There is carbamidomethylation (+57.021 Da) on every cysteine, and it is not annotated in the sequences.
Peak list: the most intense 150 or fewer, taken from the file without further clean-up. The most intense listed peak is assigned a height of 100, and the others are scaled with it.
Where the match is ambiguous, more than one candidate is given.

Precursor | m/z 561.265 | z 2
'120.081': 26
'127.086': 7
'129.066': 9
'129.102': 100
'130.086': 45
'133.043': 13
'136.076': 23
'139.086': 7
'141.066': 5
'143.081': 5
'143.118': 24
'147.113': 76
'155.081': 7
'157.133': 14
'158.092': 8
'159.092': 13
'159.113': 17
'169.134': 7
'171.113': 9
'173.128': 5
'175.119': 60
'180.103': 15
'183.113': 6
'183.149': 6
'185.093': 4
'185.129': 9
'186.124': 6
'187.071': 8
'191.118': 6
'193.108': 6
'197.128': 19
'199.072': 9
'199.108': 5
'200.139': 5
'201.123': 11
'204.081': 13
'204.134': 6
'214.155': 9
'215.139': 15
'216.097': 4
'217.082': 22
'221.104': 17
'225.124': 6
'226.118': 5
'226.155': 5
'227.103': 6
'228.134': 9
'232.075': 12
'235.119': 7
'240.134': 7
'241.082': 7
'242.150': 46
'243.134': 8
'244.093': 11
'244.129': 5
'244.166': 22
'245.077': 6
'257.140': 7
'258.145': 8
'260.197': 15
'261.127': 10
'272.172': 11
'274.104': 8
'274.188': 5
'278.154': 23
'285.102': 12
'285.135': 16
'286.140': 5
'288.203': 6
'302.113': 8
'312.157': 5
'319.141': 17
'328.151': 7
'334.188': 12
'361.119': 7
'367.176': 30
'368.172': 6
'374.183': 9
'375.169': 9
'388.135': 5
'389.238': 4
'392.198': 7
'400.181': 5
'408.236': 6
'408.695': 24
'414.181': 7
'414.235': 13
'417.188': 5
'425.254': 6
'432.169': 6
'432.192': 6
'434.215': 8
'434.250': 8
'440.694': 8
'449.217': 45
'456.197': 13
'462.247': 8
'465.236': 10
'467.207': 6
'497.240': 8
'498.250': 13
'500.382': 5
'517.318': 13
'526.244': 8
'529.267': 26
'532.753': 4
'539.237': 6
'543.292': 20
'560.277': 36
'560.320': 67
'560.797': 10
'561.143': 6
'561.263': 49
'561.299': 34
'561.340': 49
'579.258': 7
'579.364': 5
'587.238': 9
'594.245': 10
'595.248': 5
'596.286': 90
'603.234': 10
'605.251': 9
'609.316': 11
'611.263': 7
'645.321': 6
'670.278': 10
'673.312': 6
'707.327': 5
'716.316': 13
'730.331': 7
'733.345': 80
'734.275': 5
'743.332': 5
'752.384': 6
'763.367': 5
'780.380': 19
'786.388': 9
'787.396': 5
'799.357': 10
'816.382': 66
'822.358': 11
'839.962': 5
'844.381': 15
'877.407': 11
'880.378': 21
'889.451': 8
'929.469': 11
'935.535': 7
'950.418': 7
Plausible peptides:
1. GAIM[+15.9949]HFGNMK, confident, 99%
Modifications: oxidation on M4; Chemical formula: C48H76N14O13S2; Monoisotopic mass: 1120.5158 Da; Intensity explained: 47%; Observed mass: 1120.515 Da; Residues whose order the peaks leave open: none
Assignments:
147.113  y1
278.154  y2
392.198  y3
449.217  y4
596.286  y5
733.345  y6
367.176  y6++
880.378  y7
440.694  y7++
497.240  y8++
532.753  y9++
129.066  b2
242.150  b3
526.244  b5
673.312  b6
730.331  b7
844.381  b8
129.102  y1-H2O
130.086  y1-NH3
261.127  y2-NH3
374.183  y3-H2O
375.169  y3-NH3
432.192  y4-NH3
579.258  y5-NH3
716.316  y6-NH3
408.695  y7-CH4SO++
929.469  y8-CH4SO
465.236  y8-CH4SO++
462.247  b5-CH4SO
609.316  b6-CH4SO
328.151  b6-H2O++
780.380  b8-CH4SO
414.181  b8-NH3++
214.155  a3
498.250  a5
645.321  a6
816.382  a8
529.267  precursor-CH4SO++
561.263  precursor++
319.141  internal-FGN
432.169  internal-M[+15.9949]HF
456.197  internal-HFGN
120.081  Imm-F

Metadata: Sample source (organism): Homo sapiens. Sample details: clinical group: histologically normal; time: fetal; material: heart; extract: basic reversed-phase peptide fractionation; method: basic reversed-phase fractionation, LTQ Orbitrap Elite; fraction: 14. Fragmentation mode: HCD.